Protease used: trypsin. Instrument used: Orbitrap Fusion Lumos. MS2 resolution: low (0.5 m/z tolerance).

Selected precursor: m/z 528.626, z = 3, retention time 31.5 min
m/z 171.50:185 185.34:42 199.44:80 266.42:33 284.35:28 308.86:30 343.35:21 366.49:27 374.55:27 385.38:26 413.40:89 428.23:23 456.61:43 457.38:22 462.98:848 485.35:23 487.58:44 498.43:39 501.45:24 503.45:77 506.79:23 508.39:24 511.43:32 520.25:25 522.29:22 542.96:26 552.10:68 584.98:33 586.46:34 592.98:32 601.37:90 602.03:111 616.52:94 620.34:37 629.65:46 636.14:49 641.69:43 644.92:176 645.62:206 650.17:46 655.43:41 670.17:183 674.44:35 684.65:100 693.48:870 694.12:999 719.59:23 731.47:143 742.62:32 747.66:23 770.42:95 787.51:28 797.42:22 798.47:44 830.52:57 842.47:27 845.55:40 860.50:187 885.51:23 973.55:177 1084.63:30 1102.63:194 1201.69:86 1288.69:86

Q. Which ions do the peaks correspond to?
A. 503.45 y4 | 616.52 y5 +I | 308.86 y5++ | 731.47 y6 +D | 860.50 y7 +E | 973.55 y8 +L | 1102.63 y9 +E | 1201.69 y10 +V | 601.37 y10++ | 1288.69 y11 +S | 644.92 y11++ | 693.48 y12++ +P | 462.98 y12+++ | 719.59 b13++ | 485.35 y4-H2O | 842.47 y7-H2O | 1084.63 y9-H2O

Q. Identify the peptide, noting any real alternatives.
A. VVPSVELEDIERAK, almost certain

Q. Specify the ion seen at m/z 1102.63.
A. That peak, m/z 1102.63, is y9: the last 9 residues (ELEDIERAK), charge 1+.

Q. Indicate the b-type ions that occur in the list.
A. b13.

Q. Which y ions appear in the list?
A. y4, y5, y6, y7, y8, y9, y10, y11 and y12.